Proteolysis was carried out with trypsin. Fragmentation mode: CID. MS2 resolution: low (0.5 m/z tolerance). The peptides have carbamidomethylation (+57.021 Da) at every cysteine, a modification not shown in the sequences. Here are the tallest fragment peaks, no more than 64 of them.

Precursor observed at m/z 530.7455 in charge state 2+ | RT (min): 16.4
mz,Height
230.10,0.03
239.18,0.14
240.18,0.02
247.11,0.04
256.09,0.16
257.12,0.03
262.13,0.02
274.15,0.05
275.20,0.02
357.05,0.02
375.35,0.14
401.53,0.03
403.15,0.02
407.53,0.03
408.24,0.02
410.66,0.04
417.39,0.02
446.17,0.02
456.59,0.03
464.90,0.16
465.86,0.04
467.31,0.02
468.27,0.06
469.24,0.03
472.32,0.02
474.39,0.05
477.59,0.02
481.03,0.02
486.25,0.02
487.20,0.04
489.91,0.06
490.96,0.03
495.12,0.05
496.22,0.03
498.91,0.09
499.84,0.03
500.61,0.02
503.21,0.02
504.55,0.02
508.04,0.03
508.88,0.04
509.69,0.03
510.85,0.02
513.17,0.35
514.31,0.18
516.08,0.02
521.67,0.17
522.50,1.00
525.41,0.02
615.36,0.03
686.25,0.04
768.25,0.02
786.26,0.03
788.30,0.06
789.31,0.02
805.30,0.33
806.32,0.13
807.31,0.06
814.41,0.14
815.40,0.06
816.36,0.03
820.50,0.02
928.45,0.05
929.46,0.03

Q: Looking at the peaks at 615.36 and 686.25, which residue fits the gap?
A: Observed 70.89, residue mass 71.04, matched to alanine (A).

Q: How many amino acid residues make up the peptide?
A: Residue count: 9.

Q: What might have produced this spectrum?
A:
1. VRPDM(ox)AQNN (almost certain)

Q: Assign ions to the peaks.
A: 230.10 y2-NH3 | 239.18 b2-NH3 | 247.11 y2 | 256.09 b2 | 375.35 y3 | 446.17 y4 | 464.90 b8++ | 468.27 b4 | 469.24 b4 13C | 521.67 parent-H2O++ | 615.36 b5 | 686.25 b6 | 788.30 y7-NH3 | 789.31 y7-NH3 13C | 805.30 y7 | 806.32 y7 13C | 814.41 b7 | 815.40 b7 13C | 928.45 b8 | 929.46 b8 13C

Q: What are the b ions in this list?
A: b2, b4, b5, b6, b7 and b8.

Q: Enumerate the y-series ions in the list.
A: y2, y3, y4 and y7.